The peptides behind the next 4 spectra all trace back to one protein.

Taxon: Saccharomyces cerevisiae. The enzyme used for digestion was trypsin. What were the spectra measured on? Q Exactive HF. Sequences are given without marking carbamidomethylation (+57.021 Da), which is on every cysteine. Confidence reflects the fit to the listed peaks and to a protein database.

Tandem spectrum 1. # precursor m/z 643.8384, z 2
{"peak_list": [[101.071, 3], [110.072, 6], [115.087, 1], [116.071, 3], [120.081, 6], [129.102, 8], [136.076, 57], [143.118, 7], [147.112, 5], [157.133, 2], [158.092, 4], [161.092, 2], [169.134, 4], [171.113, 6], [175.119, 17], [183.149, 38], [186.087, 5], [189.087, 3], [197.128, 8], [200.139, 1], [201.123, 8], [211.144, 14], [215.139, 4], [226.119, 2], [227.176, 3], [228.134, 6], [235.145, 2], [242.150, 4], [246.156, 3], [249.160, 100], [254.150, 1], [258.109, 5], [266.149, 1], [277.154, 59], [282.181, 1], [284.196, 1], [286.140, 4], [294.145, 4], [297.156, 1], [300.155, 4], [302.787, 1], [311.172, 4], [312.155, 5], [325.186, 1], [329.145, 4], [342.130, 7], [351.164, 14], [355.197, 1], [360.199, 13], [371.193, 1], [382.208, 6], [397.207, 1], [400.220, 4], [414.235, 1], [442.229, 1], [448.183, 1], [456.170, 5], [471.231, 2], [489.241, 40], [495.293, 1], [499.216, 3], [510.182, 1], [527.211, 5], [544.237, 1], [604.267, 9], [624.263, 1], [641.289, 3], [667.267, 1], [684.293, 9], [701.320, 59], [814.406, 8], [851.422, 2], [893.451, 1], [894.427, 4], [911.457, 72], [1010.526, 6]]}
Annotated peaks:
| m/z | ion |
|---|---|
| 175.119 | y(1) +R |
| 246.156 | y(2) +A |
| 360.199 | y(3) +N |
| 489.241 | y(4) +E |
| 604.267 | y(5) +D |
| 701.320 | y(6) +P |
| 351.164 | y(6)^2+ |
| 814.406 | y(7) +L |
| 911.457 | y(8) +P |
| 1010.526 | y(9) +V |
| 277.154 | b(2) +IY |
| 158.092 | y(1)-17 |
| 471.231 | y(4)-18 |
| 684.293 | y(6)-17 |
| 893.451 | y(8)-18 |
| 894.427 | y(8)-17 |
| 249.160 | a(2) |
| 169.134 | int. VP-28 |
| 183.149 | int. PL-28 |
| 186.087 | int. NA |
| 197.128 | int. VP |
| 211.144 | int. PL |
| 342.130 | int. PDE |
| 456.170 | int. PDEN |
| 527.211 | int. PDENA |
| 136.076 | immonium Y |
Candidate: IYVPLPDENAR 99%

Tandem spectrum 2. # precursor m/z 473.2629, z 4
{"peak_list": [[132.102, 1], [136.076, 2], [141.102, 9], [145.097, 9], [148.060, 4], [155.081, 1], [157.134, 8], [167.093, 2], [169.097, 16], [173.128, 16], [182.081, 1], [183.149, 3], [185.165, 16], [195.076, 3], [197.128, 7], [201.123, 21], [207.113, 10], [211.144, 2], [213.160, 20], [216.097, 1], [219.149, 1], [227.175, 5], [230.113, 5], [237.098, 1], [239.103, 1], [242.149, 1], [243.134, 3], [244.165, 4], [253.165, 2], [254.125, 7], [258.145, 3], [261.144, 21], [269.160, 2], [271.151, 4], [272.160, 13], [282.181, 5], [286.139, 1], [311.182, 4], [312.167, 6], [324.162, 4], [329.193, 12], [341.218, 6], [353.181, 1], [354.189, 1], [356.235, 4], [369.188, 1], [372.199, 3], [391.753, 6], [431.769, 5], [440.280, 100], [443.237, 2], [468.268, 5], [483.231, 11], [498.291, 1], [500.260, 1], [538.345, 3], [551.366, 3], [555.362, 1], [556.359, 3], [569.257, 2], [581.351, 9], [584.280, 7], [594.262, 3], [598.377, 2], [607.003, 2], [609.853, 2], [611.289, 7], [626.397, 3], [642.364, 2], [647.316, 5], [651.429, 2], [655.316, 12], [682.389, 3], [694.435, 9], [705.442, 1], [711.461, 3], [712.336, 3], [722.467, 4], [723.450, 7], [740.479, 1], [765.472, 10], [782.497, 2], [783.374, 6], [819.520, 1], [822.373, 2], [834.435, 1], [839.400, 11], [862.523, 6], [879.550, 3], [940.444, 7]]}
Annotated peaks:
| m/z | ion |
|---|---|
| 329.193 | y(3) +PGR |
| 598.377 | y(5) +LR |
| 711.461 | y(6) +I |
| 356.235 | y(6)^2+ |
| 782.497 | y(7) +A |
| 391.753 | y(7)^2+ |
| 879.550 | y(8) +P |
| 440.280 | y(8)^2+ |
| 607.003 | y(16)^3+ |
| 443.237 | b(4) |
| 655.316 | b(6) +PD |
| 783.374 | b(7) +Q |
| 311.182 | y(3)-18 |
| 312.167 | y(3)-17 |
| 468.268 | y(4)-17 |
| 581.351 | y(5)-17 |
| 694.435 | y(6)-17 |
| 765.472 | y(7)-17 |
| 862.523 | y(8)-17 |
| 431.769 | y(8)-17^2+ |
| 609.853 | y(11)-17^2+ |
| 155.081 | b(2)-18 |
| 145.097 | a(2) |
| 282.181 | int. PAI |
| 354.189 | int. TNR-18 |
| 369.188 | int. RPD |
| 372.199 | int. TNR |
| 483.231 | int. NRPD |
| 551.366 | int. PAILR |
| 569.257 | int. PDQID |
Candidate: ATNRPDQIDPAILRPGR 99%

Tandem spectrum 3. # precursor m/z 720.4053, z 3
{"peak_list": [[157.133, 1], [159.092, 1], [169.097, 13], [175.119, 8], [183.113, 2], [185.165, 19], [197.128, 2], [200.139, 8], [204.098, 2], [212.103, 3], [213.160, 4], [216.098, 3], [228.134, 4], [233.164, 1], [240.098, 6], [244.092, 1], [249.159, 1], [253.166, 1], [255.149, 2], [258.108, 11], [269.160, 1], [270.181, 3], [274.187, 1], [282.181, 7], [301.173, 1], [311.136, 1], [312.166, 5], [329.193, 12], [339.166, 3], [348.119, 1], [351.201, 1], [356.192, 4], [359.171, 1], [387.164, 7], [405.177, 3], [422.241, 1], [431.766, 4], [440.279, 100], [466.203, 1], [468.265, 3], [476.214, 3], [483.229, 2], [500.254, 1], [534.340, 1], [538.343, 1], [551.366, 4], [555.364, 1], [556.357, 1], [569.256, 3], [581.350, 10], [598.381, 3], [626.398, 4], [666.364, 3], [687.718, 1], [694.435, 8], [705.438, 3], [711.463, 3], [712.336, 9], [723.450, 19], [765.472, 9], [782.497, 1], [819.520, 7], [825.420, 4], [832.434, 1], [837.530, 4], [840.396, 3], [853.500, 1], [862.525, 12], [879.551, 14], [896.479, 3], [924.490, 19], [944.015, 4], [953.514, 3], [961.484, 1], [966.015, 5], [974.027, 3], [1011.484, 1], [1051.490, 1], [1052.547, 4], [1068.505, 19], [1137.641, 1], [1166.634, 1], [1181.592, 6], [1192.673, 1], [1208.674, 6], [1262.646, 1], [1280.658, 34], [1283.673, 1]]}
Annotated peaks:
| m/z | ion |
|---|---|
| 175.119 | y(1) +R |
| 329.193 | y(3) +PG |
| 598.381 | y(5) +LR |
| 711.463 | y(6) +I |
| 782.497 | y(7) +A |
| 879.551 | y(8) +P |
| 440.279 | y(8)^2+ |
| 974.027 | y(18)^2+ |
| 213.160 | b(2) +VI |
| 270.181 | b(3) +G |
| 924.490 | b(9) |
| 1052.547 | b(10) +Q |
| 1280.658 | b(12) +ID |
| 312.166 | y(3)-17 |
| 468.265 | y(4)-17 |
| 581.350 | y(5)-17 |
| 694.435 | y(6)-17 |
| 765.472 | y(7)-17 |
| 862.525 | y(8)-17 |
| 431.766 | y(8)-17^2+ |
| 1262.646 | b(12)-18 |
| 185.165 | a(2) |
| 169.097 | int. PA |
| 216.098 | int. TN |
| 244.092 | int. DQ |
| 282.181 | int. PAI |
| 483.229 | int. NRPD |
| 551.366 | int. PAILR |
| 569.256 | int. PDQID |
Candidate: VIGATNRPDQIDPAILRPGR 99%

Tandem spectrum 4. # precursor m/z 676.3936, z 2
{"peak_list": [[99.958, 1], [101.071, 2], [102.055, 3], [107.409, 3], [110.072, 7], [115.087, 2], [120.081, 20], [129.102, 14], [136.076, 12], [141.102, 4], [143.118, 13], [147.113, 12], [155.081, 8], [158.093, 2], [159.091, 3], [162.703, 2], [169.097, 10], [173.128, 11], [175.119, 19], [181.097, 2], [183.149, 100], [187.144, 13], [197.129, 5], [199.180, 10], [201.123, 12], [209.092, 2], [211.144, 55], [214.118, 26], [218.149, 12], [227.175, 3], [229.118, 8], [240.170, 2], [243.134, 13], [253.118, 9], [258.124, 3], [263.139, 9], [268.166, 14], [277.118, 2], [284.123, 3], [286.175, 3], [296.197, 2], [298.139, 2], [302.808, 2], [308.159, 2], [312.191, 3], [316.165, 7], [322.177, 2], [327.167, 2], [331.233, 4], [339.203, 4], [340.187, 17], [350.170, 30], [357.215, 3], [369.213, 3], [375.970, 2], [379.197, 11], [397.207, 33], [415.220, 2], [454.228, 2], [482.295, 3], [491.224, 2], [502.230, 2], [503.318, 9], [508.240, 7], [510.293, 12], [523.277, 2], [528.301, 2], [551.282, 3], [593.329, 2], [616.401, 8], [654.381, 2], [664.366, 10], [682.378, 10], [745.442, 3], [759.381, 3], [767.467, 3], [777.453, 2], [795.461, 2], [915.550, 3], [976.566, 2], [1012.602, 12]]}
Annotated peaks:
| m/z | ion |
|---|---|
| 147.113 | y(1) +K |
| 218.149 | y(2) +A |
| 331.233 | y(3) +I |
| 503.318 | y(5) +TA |
| 616.401 | y(6) +L |
| 745.442 | y(7) +E |
| 915.550 | y(9) +GL |
| 1012.602 | y(10) +P |
| 211.144 | b(2) +PL |
| 340.187 | b(3) +E |
| 129.102 | y(1)-18 |
| 201.123 | y(2)-17 |
| 322.177 | b(3)-18 |
| 183.149 | a(2) |
| 312.191 | a(3) |
| 268.166 | int. PGL |
| 284.123 | int. EPG |
| 286.175 | int. LTA |
| 357.215 | int. TAIA |
| 397.207 | int. LEPG |
| 415.220 | int. ELTA |
| 510.293 | int. PGLEL |
| 102.055 | immonium E |
Candidate: PLEPGLELTAIAK 99%

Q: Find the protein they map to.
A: Cell division control protein 48 (CDC48, P25694).

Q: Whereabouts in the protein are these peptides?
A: VIGATNRPDQIDPAILRPGR (629-648), ATNRPDQIDPAILRPGR (632-648), IYVPLPDENAR (653-663), PLEPGLELTAIAK (675-687).

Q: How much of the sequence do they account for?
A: 44/835 residues (5%).